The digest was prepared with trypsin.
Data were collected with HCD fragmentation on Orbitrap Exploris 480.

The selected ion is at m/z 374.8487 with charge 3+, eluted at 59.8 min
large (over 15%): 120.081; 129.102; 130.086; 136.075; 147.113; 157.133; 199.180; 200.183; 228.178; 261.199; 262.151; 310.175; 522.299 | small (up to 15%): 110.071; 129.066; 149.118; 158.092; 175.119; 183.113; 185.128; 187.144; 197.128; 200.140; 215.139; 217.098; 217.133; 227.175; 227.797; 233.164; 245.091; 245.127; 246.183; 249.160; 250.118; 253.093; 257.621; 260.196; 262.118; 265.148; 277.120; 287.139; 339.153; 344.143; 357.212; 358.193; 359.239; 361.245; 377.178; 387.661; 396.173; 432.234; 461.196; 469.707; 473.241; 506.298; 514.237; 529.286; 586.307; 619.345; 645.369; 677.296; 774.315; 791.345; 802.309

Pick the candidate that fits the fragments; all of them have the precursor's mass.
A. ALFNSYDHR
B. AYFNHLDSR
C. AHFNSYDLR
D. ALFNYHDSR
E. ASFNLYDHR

Candidate D. Match counts for b and y ions: 7 for A, 3 for B, 1 for C, 11 for D and 1 for E.

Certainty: 99%
Fragment ions: 175.12 [y1 +R] | 262.15 [y2 +S] | 377.18 [y3 +D] | 514.24 [y4 +H] | 257.62 [y4^2] | 677.30 [y5 +Y] | 339.15 [y5^2] | 791.35 [y6 +N] | 396.17 [y6^2] | 469.71 [y7^2 +F] | 185.13 [b2 +AL] | 158.09 [y1-NH3] | 245.13 [y2-NH3] | 774.32 [y6-NH3] | 387.66 [y6-NH3^2] | 461.20 [y7-NH3^2] | 157.13 [a2] | 110.07 [Imm-H] | 120.08 [Imm-F] | 136.08 [Imm-Y]